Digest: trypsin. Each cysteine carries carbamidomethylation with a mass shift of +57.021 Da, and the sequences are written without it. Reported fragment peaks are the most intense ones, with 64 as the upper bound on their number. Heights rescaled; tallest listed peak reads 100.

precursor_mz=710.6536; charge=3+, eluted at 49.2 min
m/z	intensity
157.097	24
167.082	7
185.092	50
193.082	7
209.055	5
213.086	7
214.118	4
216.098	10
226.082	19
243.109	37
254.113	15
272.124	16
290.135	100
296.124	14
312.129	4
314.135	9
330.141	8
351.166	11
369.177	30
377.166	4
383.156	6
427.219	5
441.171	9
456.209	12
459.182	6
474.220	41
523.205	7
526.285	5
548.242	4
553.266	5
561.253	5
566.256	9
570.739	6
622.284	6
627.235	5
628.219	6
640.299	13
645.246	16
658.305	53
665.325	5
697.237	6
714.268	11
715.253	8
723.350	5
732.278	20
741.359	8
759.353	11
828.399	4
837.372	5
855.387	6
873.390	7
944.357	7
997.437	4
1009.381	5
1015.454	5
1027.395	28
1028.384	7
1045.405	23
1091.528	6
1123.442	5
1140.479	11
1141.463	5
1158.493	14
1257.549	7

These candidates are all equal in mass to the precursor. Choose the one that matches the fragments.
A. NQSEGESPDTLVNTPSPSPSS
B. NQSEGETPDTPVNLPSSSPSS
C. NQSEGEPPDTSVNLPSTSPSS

The answer is A. Number of matched b and y ions: 17 for A, 7 for B and 7 for C.

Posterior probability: 99%
Annotated peaks: 290.135 = y3 | 658.305 = y7 | 185.092 = int. SP | 474.220 = y5 | 243.109 = b2 | 369.177 = int. PSPS | 1027.395 = b10-H2O | 157.097 = int. SP-CO | 1045.405 = b10 | 732.278 = b7 | 226.082 = b2-NH3 | 645.246 = b6 | 272.124 = y3-H2O | 1158.493 = b11 | 296.124 = int. ESP-H2O | 640.299 = y7-H2O | 456.209 = y5-H2O | 714.268 = b7-H2O | 759.353 = y8 | 1140.479 = b11-H2O | 216.098 = int. QS | 441.171 = b4-H2O | 314.135 = int. ESP | 330.141 = b3 | 715.253 = b7-NH3 | 944.357 = b9 | 213.086 = int. PD | 193.082 = y2 | 873.390 = y9 | 167.082 = int. SP-H2O | 1028.384 = b10-NH3 | 1257.549 = b12 | 855.387 = y9-H2O | 459.182 = b4 | 628.219 = b6-NH3 | 1141.463 = b11-NH3 | 561.253 = y6 | 553.266 = int. PSPSPS | 627.235 = b6-H2O | 526.285 = int. PDTLV | 427.219 = int. PDTL | 312.129 = b3-H2O | 214.118 = int. VN | 377.166 = y4